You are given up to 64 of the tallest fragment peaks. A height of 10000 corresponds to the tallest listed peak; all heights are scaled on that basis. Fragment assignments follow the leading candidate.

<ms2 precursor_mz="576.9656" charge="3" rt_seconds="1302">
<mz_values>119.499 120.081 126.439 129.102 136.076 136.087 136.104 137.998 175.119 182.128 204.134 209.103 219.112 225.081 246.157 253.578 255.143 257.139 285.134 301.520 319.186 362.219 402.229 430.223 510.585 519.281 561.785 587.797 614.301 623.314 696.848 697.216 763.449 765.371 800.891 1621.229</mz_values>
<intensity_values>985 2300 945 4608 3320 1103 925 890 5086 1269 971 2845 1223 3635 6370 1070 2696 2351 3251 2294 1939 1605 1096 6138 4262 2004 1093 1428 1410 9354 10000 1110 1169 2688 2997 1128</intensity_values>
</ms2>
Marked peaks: 175.12 -> y1; 246.16 -> y2; 430.22 -> y7 2+; 587.80 -> y10 2+; 623.31 -> y11 2+; 696.85 -> y12 2+; 765.37 -> y13 2+; 510.59 -> y13 3+; 800.89 -> y14 2+; 182.13 -> b2-H2O; 319.19 -> b3-H2O; 209.10 -> internal-AH; 219.11 -> internal-FA; 257.14 -> internal-HF-CO; 285.13 -> internal-HF; 120.08 -> Imm-F
Call: KAHFASLDAQREEAR
Match confidence: 0.99
Mods: none
Error: +2.7 ppm
Intensity explained: 65%
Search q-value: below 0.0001
Protein match: DUF349 domain-containing protein (OGH68_06205, A0ABY6I2P8)
Stretches of unproven order: S6-D8, A9-E13

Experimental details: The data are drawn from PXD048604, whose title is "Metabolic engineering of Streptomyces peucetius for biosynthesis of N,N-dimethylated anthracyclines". Material from Streptomyces peucetius subsp. caesius was analysed. Enzyme used for proteolysis: trypsin. Instrument: Q Exactive HF, HCD.